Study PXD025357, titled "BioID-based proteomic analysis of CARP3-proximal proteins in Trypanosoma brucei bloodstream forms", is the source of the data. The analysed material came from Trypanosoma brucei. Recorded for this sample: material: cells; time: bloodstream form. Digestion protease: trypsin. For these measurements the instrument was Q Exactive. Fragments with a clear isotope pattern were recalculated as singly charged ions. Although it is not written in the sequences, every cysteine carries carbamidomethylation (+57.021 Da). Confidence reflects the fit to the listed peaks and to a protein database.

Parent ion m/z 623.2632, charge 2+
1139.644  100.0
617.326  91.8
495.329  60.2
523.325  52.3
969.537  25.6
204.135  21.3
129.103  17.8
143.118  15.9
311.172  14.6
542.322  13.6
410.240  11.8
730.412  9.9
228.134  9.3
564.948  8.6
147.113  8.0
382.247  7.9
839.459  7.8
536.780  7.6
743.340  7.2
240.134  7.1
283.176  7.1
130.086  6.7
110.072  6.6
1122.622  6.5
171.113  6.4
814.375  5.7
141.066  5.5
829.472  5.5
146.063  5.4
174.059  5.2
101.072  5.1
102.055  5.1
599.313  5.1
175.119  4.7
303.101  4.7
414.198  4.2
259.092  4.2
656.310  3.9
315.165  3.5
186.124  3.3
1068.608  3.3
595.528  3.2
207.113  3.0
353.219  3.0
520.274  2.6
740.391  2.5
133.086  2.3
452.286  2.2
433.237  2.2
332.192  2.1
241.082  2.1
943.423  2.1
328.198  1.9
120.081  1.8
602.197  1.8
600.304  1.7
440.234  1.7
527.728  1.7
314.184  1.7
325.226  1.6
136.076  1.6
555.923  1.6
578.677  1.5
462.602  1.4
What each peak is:
y1 175.119
y3 440.234
y5 656.310
y6 743.340
y7 814.375
y8 943.423
b1 174.059
b2 303.101
y9-H2O 2+ 527.728
a1 146.063
imm. Q 101.072
imm. E 102.055
imm. H 110.072
Interpretation: (+42.01)-MEEASSEHQR (fairly high, 90%)
PTMs: acetylation on the N-terminus | Molecular formula: C48H76N16O21S | Calculated monoisotopic mass: 1244.5092 Da | Bonds covered: 7 of 9 | From protein: Metal-ion transporter, putative (Tb08.10K10.70, Q57YU8) | Residues: 1-10 | Protein's organism: Trypanosoma brucei | Measured neutral mass: 1244.512 Da | Order taken from the database: S6-E7, H8-Q9